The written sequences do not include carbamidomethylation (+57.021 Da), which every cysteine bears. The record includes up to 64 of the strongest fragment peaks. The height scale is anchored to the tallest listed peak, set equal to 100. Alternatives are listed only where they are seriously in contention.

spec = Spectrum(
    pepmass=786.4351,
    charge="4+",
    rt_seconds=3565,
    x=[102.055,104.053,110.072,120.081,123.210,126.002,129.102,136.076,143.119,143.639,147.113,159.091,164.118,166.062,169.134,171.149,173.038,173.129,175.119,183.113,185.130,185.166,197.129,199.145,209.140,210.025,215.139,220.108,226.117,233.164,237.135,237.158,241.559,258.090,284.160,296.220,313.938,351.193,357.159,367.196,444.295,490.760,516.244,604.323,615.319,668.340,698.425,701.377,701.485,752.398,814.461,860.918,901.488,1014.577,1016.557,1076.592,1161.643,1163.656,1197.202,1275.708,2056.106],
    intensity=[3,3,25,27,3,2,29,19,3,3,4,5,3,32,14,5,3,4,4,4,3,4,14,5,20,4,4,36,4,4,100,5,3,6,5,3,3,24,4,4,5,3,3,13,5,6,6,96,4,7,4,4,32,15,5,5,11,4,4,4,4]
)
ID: VHPVSTMVKGLYGIKEELFLSIPCVLGR
Probability correct: 90%
Theoretical neutral mass: 3141.7083 Da; Share of listed intensity explained: 65%; Cleavages seen: 9 of 27; Species: Homo sapiens
Assignments:
237.135 → b2
701.377 → y6
901.488 → y8
120.081 → Imm-F
110.072 → Imm-H
351.193 → y6^2+
209.140 → a2
136.076 → Imm-Y
1014.577 → y9
197.129 → internal-PV
169.134 → internal-PV-28
604.323 → y5
1161.643 → y10
258.090 → internal-PC
615.319 → internal-PVSTMV
444.295 → y4
284.160 → internal-PVS
175.119 → y1
357.159 → internal-PCV
814.461 → y7
104.053 → Imm-M
102.055 → Imm-E

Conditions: The material is from Homo sapiens. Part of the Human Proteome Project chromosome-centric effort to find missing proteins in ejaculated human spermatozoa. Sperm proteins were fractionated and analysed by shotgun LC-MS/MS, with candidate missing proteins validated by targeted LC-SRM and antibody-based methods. Experimental condition: material: ejaculated spermatozoa. Proteolytic enzyme: trypsin. Tandem mass spectra were obtained by HCD.